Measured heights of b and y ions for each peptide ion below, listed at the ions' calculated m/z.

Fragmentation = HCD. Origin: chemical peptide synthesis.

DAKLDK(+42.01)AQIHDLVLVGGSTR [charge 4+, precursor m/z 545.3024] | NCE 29
175.119 30 y1
210.614 10 y4²⁺
239.124 20 y5²⁺
276.167 20 y2
288.659 80 y6²⁺
363.199 50 y3
420.220 160 y4
428.250 20 b4
477.242 999 y5
543.277 20 b5
545.977 10 y15³⁺
576.310 280 y6
577.320 70 y11²⁺
581.814 40 b10²⁺
639.328 260 b11²⁺
688.392 20 y19³⁺
689.394 60 y7
695.870 480 b12²⁺
713.383 20 b6
745.404 699 b13²⁺
788.462 30 y8
801.946 260 b14²⁺
912.479 10 b8
1025.563 20 b9

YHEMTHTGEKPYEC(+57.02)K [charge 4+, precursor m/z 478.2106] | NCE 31
147.113 110 y1
267.111 160 b6³⁺
301.130 999 b2
307.143 430 y2
348.655 749 y5²⁺
400.163 190 b6²⁺
412.702 40 y6²⁺
416.861 100 y10³⁺
430.172 190 b3
436.186 140 y3
437.864 60 b11³⁺
450.543 30 y11³⁺
450.687 50 b7²⁺
477.223 90 y7²⁺
494.223 90 y12³⁺
505.734 290 y8²⁺
537.238 210 y13³⁺
543.719 120 b9²⁺
556.258 739 y9²⁺
582.924 679 y14³⁺
599.249 410 y4
607.767 90 b10²⁺
624.788 90 y10²⁺
662.260 140 b5
675.311 210 y11²⁺
696.302 789 y5
740.832 50 y12²⁺
805.353 50 y13²⁺
824.397 40 y6
1010.461 30 y8

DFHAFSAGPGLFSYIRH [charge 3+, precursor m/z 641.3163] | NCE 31
156.077 350 y1
294.666 90 y4²⁺
312.178 200 y2
338.182 160 y5²⁺
400.162 500 b3
411.716 390 y6²⁺
417.182 50 b8²⁺
425.262 290 y3
465.709 60 b9²⁺
468.259 80 y7²⁺
471.199 370 b4
494.220 360 b10²⁺
496.769 20 y8²⁺
545.296 290 y9²⁺
550.762 80 b11²⁺
573.806 130 y10²⁺
588.325 380 y4
609.325 40 y11²⁺
618.267 200 b5
624.296 20 b12²⁺
652.841 40 y12²⁺
675.357 999 y5
705.299 100 b6
726.375 60 y13²⁺
761.894 60 y14²⁺
776.336 90 b7
822.426 799 y6
830.423 20 y15²⁺
833.358 390 b8
883.936 20 b16²⁺
935.510 90 y7
987.432 400 b10
992.531 170 y8
1089.584 50 y9
1100.516 120 b11
1146.605 30 y10

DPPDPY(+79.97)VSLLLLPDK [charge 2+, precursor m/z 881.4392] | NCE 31
147.113 50 y1
213.087 410 b2
310.140 190 b3
359.193 999 y3
425.167 200 b4
472.277 220 y4
585.361 60 y5
669.359 909 y11²⁺
698.445 70 y6
775.399 250 y13²⁺
823.926 300 y14²⁺
997.629 50 y9
1290.602 60 b11
1337.712 440 y11
1452.739 60 y12
1549.791 160 y13

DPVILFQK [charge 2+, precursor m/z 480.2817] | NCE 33
147.113 240 y1
213.087 539 b2
275.171 310 y2
312.155 619 b3
374.242 70 y6²⁺
422.240 659 y3
422.768 210 y7²⁺
425.239 120 b4
535.324 789 y4
538.324 70 b5
648.408 999 y5
685.392 40 b6
747.476 579 y6
844.529 40 y7

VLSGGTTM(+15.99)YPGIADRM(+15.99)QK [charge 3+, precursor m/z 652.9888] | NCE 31
147.113 70 y1
213.160 559 b2
275.171 20 y2
289.658 30 y4²⁺
300.192 80 b3
357.213 10 b4
422.207 20 y3
467.742 10 y8²⁺
516.269 190 y9²⁺
578.308 120 y4
597.800 120 y10²⁺
671.318 120 y11²⁺
693.335 70 y5
721.842 190 y12²⁺
763.365 20 b8
764.372 160 y6
772.366 60 y13²⁺
800.877 120 y14²⁺
829.387 240 y15²⁺
841.897 160 b16²⁺
872.903 999 y16²⁺
877.456 30 y7
929.445 100 y17²⁺
934.477 70 y8
1031.530 529 y9
1194.594 110 y10
1341.629 30 y11